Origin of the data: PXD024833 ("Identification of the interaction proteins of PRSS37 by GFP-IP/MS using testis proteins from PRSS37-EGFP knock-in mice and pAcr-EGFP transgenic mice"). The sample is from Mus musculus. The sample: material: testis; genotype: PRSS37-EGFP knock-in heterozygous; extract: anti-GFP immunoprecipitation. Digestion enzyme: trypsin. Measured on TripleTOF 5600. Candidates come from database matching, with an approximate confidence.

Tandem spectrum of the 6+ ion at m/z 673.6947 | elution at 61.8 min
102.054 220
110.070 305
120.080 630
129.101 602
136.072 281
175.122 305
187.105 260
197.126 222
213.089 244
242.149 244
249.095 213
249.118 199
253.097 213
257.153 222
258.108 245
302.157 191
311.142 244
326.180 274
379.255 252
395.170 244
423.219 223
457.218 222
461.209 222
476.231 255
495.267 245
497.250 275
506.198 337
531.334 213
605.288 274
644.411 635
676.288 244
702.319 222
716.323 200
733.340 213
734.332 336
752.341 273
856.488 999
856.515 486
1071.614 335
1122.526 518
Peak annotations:
mz,ion
175.122,y(1)+ +R
531.334,y(5)+
644.411,y(6)+ +L
856.488,y(8)+ +PD
1071.614,y(10)+ +SK
497.250,b(8)++
1122.526,b(9)+ +E
395.170,EQH internal
102.054,imm(E)
110.070,imm(H)
Proposed peptide: KLHDEEIQELQAQIQEQHVQIDVDVSKPDLTAALR
Estimated confidence: tentative, 60%
Not ruled out: anything else (tentative, 40%)
Neutral mass: 4036.125 Da